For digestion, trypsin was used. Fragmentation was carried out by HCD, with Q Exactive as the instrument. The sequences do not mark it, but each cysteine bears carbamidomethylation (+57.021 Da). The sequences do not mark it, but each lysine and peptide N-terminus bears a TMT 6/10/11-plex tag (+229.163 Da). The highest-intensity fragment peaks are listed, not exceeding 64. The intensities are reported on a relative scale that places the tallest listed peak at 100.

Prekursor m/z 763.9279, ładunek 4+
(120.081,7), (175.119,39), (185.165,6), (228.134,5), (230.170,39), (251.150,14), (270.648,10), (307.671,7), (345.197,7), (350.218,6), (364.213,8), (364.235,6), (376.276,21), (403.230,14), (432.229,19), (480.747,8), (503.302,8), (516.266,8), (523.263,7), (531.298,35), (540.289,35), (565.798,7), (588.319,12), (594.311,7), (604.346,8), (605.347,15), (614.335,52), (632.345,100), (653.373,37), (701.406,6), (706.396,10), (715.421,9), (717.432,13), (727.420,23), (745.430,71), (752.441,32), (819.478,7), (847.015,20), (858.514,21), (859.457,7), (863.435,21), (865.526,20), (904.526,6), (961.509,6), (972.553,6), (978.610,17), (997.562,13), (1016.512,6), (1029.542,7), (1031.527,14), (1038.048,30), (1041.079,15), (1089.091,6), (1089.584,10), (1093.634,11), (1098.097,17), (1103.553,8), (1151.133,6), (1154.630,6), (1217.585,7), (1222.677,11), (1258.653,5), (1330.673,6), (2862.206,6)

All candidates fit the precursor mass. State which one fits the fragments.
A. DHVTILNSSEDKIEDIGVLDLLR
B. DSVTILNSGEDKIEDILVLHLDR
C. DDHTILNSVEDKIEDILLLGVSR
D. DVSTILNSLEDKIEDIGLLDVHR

B, sequence DSVTILNSGEDKIEDILVLHLDR. Count of matched b and y ions: 3 for A, 25 for B, 3 for C and 13 for D.

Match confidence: confident
Peak identities:
175.119,y1
228.134,int(LN)
230.170,intact tag
251.150,int(LH)
270.648,y4²⁺
345.197,b1
350.218,int(VLH)
364.235,int(LHL)
403.230,y3
432.229,b2
503.302,a3
523.263,y4-NH3
531.298,b3
540.289,y4
604.346,a4
614.335,b4-H2O
632.345,b4
653.373,y5
715.421,int(EDKI)
717.432,a5
727.420,b5-H2O
745.430,b5
752.441,y6
847.015,y12²⁺
858.514,b6
865.526,y7
904.526,y13²⁺
972.553,b7
978.610,y8
997.562,y15²⁺
1029.542,b15-NH3²⁺
1038.048,b15²⁺
1041.079,y16²⁺
1089.091,y17-H2O²⁺
1089.584,y17-NH3²⁺
1093.634,y9
1098.097,y17²⁺
1151.133,b17²⁺
1154.630,y18²⁺
1222.677,y10